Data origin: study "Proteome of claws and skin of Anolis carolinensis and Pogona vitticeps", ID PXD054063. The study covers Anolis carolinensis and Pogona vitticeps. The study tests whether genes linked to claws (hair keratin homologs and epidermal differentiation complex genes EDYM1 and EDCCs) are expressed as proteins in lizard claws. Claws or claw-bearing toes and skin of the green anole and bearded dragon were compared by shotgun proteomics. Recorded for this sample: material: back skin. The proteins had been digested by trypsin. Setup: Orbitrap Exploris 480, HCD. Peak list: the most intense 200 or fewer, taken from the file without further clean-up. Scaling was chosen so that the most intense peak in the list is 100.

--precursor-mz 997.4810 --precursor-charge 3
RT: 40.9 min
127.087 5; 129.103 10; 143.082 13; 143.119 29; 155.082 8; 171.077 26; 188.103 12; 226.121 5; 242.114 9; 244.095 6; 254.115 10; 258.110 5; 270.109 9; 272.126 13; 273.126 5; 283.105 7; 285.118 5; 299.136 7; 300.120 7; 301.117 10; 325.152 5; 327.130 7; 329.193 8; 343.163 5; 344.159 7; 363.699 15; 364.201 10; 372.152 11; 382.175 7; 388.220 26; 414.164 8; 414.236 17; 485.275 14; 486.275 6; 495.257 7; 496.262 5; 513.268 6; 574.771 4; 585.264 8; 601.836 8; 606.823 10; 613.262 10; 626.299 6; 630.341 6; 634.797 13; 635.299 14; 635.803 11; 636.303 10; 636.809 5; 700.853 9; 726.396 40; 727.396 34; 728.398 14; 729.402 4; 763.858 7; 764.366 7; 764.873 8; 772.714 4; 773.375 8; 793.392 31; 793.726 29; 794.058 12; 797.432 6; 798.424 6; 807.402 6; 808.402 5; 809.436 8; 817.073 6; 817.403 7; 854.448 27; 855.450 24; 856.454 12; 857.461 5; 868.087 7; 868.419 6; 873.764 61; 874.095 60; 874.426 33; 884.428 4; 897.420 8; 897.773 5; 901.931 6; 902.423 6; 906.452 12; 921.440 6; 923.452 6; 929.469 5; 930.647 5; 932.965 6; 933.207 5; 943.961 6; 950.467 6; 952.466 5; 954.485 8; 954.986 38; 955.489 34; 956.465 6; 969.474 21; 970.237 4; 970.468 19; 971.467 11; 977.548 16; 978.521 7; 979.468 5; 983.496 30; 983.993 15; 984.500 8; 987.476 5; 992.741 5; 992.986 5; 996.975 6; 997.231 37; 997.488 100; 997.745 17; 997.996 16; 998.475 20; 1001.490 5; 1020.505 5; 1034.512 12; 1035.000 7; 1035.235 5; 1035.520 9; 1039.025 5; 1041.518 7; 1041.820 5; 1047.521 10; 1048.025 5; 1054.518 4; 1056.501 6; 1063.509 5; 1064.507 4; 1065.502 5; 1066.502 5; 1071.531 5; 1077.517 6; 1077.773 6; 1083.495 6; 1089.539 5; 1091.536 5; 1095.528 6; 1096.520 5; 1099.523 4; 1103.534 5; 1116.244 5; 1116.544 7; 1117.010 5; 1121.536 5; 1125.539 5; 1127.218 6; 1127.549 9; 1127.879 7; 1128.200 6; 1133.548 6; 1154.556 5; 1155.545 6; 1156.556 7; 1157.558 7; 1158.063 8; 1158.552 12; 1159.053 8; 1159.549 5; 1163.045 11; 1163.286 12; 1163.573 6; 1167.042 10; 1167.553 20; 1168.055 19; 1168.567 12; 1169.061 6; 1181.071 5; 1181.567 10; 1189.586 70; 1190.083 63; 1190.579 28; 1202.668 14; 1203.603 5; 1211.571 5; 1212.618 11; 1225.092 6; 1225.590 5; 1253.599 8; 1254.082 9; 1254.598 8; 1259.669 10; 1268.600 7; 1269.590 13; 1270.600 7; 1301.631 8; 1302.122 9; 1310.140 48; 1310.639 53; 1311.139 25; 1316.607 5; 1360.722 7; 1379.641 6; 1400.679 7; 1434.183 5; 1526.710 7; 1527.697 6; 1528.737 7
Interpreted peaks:
- 129.103: y1-H2O
- 242.114: internal GAP(+15.99)
- 244.095: b3
- 283.105: b4-H2O
- 285.118: internal P(+15.99)GN
- 299.136: internal GAP(+15.99)G
- 300.120: internal P(+15.99)GE
- 301.117: b4
- 325.152: internal GPP(+15.99)G
- 344.159: a5
- 372.152: b5
- 388.220: y4
- 513.268: y11-NH3++
- 585.264: a8
- 606.823: y13++
- 613.262: b8
- 700.853: y15++
- 764.873: y16++
- 906.452: y19++
- 954.986: y20++
- 955.489: y20++ M+1
- 983.496: y21++
- 983.993: y21++ M+1
- 984.500: y21++ M+2
- 1039.025: y22-NH3++
- 1047.521: y22++
- 1048.025: y22++ M+1
- 1095.528: y23-H2O++
- 1181.071: y25-NH3++
- 1181.567: y25-NH3++ M+1
- 1189.586: y25++
- 1190.083: y25++ M+1
- 1190.579: y25++ M+2
- 1212.618: y13
- 1225.092: y26++
- 1225.590: y26++ M+1
- 1253.599: y27++
- 1301.631: y28-NH3++
- 1302.122: y28-NH3++ M+1
- 1310.140: y28++
- 1310.639: y28++ M+1
- 1311.139: y28++ M+2
- 1400.679: y15
- 1528.737: y16
Putative IDs:
- GDAGAP(+15.99)GAP(+15.99)GNQGPP(+15.99)GLQGMP(+15.99)GERGAAGLP(+15.99)GAK, probability 0.40
Measured neutral mass: 2989.421 Da